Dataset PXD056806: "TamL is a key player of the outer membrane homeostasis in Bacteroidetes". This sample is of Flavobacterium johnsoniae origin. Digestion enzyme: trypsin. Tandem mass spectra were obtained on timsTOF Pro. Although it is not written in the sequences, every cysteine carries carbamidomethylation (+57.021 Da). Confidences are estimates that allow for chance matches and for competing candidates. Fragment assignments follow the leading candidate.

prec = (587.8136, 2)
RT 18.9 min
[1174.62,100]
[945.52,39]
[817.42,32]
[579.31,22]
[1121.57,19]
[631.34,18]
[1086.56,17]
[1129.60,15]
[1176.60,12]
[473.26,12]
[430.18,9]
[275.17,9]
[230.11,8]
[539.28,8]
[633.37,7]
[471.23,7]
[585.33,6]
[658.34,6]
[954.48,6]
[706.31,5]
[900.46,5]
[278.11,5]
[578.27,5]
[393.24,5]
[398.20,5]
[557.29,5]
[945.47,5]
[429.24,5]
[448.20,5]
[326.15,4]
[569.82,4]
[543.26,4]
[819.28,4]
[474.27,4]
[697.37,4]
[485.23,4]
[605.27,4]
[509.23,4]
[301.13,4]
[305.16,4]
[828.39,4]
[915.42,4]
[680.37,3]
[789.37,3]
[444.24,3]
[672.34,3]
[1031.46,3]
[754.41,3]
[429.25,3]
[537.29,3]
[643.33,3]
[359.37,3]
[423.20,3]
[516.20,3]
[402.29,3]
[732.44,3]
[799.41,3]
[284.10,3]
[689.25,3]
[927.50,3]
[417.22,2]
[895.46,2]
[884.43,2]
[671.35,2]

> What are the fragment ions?
  230.11 b2
  275.17 y3
  473.26 y8++
  537.29 y9++
  543.26 internal WNEI
  579.31 prec-NH3++
  631.34 y6
  658.34 b5
  799.41 y7-H2O
  817.42 y7
  900.46 b7
  927.50 y8-H2O
  945.52 y8
  954.48 b8-NH3
  1174.62 prec

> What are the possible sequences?
1. TQKWNEIAGK | confident, 99%